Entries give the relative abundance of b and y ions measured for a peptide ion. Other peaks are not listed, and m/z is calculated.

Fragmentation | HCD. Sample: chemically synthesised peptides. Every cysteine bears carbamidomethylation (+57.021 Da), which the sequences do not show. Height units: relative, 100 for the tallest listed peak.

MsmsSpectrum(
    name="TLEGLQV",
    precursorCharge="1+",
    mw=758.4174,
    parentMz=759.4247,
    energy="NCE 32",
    data={118.086: (3, "y1"), 215.139: (100, "b2"), 246.145: (63, "y2"), 344.182: (24, "b3"), 359.229: (9, "y3"), 401.203: (76, "b4"), 416.250: (3, "y4"), 514.287: (29, "b5"), 545.293: (11, "y5"), 642.346: (14, "b6")}
)

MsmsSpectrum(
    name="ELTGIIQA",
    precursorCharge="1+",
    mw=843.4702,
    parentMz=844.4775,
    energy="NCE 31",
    data={218.114: (35, "y2"), 243.134: (22, "b2"), 331.198: (31, "y3"), 344.182: (9, "b3"), 401.203: (100, "b4"), 514.287: (86, "b5"), 627.371: (15, "b6")}
)

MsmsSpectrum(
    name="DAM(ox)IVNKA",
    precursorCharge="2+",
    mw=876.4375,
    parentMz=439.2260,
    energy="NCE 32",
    data={187.071: (44, "b2"), 218.150: (55, "y2"), 332.193: (73, "y3"), 334.107: (100, "b3"), 346.194: (12, "y6²⁺"), 431.261: (72, "y4"), 447.191: (14, "b4"), 544.345: (59, "y5"), 691.381: (28, "y6")}
)

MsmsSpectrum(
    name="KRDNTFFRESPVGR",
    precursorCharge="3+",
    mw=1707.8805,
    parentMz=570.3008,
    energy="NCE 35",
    data={175.119: (100, "y1"), 400.230: (17, "b3"), 428.262: (50, "y4"), 515.294: (50, "y5"), 533.283: (17, "b8²⁺"), 641.320: (17, "b10²⁺"), 644.336: (50, "y6"), 655.336: (67, "y11²⁺"), 712.849: (83, "y12²⁺"), 739.381: (33, "b12²⁺"), 767.892: (33, "b13²⁺")}
)

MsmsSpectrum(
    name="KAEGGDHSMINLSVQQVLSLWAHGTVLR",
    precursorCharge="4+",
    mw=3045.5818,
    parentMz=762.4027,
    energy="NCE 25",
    data={288.203: (8, "y2"), 391.675: (17, "b8²⁺"), 457.195: (42, "b9²⁺"), 513.737: (42, "b10²⁺"), 526.804: (17, "y9²⁺"), 545.341: (8, "y5"), 570.759: (50, "b11²⁺"), 598.965: (25, "b17³⁺"), 626.862: (25, "y11²⁺"), 627.301: (67, "b12²⁺"), 670.817: (25, "b13²⁺"), 676.396: (25, "y12²⁺"), 682.399: (25, "y6"), 720.351: (25, "b14²⁺"), 740.425: (33, "y13²⁺"), 755.756: (33, "y20³⁺"), 784.380: (25, "b15²⁺"), 804.454: (50, "y14²⁺"), 848.410: (25, "b16²⁺"), 853.989: (50, "y15²⁺"), 897.505: (100, "y16²⁺"), 939.516: (25, "y8"), 954.047: (33, "y17²⁺"), 973.503: (42, "y27³⁺"), 1011.068: (50, "y18²⁺"), 1026.467: (17, "b10"), 1067.610: (33, "y19²⁺"), 1133.130: (8, "y20²⁺"), 1139.632: (17, "y10"), 1252.716: (8, "y11")}
)

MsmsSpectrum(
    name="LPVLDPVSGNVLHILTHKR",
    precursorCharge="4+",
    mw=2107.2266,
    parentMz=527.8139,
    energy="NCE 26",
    data={175.119: (1, "y1"), 211.144: (2, "b2"), 310.213: (3, "b3"), 410.919: (1, "y10³⁺"), 429.926: (2, "y11³⁺"), 452.777: (3, "y7²⁺"), 458.937: (9, "y12³⁺"), 509.319: (6, "y8²⁺"), 524.311: (11, "y14³⁺"), 538.324: (17, "b5"), 541.320: (1, "y4"), 558.854: (3, "y9²⁺"), 562.653: (2, "y15³⁺"), 615.875: (3, "y10²⁺"), 633.371: (2, "y17³⁺"), 635.376: (24, "b6"), 644.386: (17, "y11²⁺"), 645.379: (2, "b18³⁺"), 654.405: (2, "y5"), 665.721: (6, "y18³⁺"), 687.902: (100, "y12²⁺"), 734.445: (6, "b7"), 737.436: (3, "y13²⁺"), 767.489: (1, "y6"), 785.962: (4, "y14²⁺"), 843.476: (4, "y15²⁺"), 904.548: (1, "y7"), 992.541: (1, "b10")}
)

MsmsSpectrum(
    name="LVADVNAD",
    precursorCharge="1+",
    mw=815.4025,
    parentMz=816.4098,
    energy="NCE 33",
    data={205.082: (6, "y2"), 213.160: (86, "b2"), 284.197: (16, "b3"), 319.125: (15, "y3"), 399.224: (100, "b4"), 498.292: (14, "b5"), 612.335: (11, "b6"), 683.372: (12, "b7")}
)

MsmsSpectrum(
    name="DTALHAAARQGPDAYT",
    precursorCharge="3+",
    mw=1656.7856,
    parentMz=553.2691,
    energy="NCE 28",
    data={120.066: (36, "y1"), 217.082: (3, "b2"), 283.129: (7, "y2"), 288.119: (5, "b3"), 401.203: (2, "b4"), 518.270: (1, "b10²⁺"), 538.262: (6, "b5"), 546.781: (3, "b11²⁺"), 595.307: (2, "b12²⁺"), 609.299: (4, "b6"), 652.821: (43, "b13²⁺"), 680.336: (3, "b7"), 688.339: (100, "b14²⁺"), 769.871: (33, "b15²⁺")}
)

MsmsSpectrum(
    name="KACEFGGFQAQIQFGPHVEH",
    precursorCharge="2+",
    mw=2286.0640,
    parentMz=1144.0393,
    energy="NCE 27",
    data={156.077: (14, "y1"), 285.119: (8, "y2"), 360.170: (7, "b3"), 384.188: (13, "y3"), 489.213: (14, "b4"), 521.247: (6, "y4"), 618.299: (23, "y5"), 636.281: (19, "b5"), 675.321: (42, "y6"), 693.302: (9, "b6"), 750.324: (8, "b7"), 822.389: (30, "y7"), 897.392: (19, "b8"), 899.937: (3, "y16²⁺"), 950.448: (25, "y8"), 952.449: (41, "b17²⁺"), 964.458: (2, "y17²⁺"), 1001.983: (50, "b18²⁺"), 1025.451: (20, "b9"), 1044.473: (20, "y18²⁺"), 1063.532: (18, "y9"), 1066.505: (100, "b19²⁺"), 1079.992: (19, "y19²⁺"), 1096.488: (16, "b10"), 1191.591: (12, "y10"), 1224.547: (12, "b11"), 1262.628: (17, "y11"), 1337.631: (9, "b12"), 1390.686: (3, "y12"), 1465.689: (3, "b13")}
)

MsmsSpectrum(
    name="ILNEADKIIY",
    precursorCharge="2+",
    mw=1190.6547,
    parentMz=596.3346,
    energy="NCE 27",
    data={182.081: (46, "y1"), 227.175: (34, "b2"), 295.165: (18, "y2"), 341.218: (9, "b3"), 449.256: (9, "b8²⁺"), 470.261: (9, "b4"), 651.371: (10, "y5"), 656.325: (7, "b6"), 722.408: (18, "y6"), 784.420: (54, "b7"), 851.451: (9, "y7"), 897.504: (100, "b8"), 965.494: (57, "y8"), 1010.588: (52, "b9"), 1078.578: (12, "y9")}
)

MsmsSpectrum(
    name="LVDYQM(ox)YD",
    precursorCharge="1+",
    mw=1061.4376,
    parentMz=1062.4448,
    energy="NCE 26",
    data={213.160: (21, "b2"), 297.108: (50, "y2"), 328.187: (93, "b3"), 444.144: (100, "y3"), 491.250: (31, "b4"), 572.202: (47, "y4"), 619.309: (72, "b5"), 735.265: (29, "y5"), 766.344: (95, "b6"), 850.292: (21, "y6"), 929.407: (34, "b7")}
)

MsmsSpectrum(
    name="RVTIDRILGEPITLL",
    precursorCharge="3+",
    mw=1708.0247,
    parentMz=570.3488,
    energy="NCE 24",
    data={132.102: (14, "y1"), 245.186: (18, "y2"), 346.234: (4, "y3"), 484.306: (1, "b8²⁺"), 556.370: (1, "y5"), 577.338: (20, "b10²⁺"), 625.864: (6, "b11²⁺"), 682.406: (45, "b12²⁺"), 732.930: (100, "b13²⁺"), 789.472: (61, "b14²⁺")}
)